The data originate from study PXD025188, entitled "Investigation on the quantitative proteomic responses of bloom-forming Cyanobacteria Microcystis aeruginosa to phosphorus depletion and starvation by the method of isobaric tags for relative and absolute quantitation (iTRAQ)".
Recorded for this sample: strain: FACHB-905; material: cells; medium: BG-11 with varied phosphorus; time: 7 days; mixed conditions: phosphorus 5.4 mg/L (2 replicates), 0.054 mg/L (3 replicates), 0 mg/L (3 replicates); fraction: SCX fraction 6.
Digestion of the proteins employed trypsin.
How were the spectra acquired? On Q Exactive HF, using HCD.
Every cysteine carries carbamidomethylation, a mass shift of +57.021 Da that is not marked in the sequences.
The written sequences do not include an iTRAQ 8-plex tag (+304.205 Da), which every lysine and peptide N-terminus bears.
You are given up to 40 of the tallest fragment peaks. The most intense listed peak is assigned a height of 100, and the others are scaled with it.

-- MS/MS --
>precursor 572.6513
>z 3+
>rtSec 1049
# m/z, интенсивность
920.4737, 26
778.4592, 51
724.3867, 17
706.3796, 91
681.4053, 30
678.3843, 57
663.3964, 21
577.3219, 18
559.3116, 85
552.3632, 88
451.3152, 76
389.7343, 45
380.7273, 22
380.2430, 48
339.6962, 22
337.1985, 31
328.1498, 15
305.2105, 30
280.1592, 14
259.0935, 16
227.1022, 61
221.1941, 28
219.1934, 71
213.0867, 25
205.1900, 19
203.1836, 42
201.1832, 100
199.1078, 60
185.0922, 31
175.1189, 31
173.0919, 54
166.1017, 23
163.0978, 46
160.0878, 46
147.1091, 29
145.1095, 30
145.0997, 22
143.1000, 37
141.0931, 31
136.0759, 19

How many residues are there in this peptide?
It has 11 residues.

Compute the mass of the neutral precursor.
1714.932 Da, calculated as (m/z − 1.00728) × 3.

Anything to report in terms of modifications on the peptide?
The answer is no.

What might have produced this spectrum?
GTGGFVDPETK (confidence 0.99)

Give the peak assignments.
y1 451.3152 | y2 552.3632 | y3 681.4053 | y4 778.4592 | y4²⁺ 389.7343 | b4 577.3219 | b5 724.3867 | y3-H2O 663.3964 | y4-H2O²⁺ 380.7273 | b4-H2O 559.3116 | b5-H2O 706.3796 | b7-H2O 920.4737 | int(PET) 328.1498 | intact tag 305.2105

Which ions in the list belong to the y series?
y1, y2, y3 and y4.

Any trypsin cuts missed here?
No.

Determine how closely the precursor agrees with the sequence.
The calculated value is m/z 572.6523, and the resulting error is -1.8 ppm.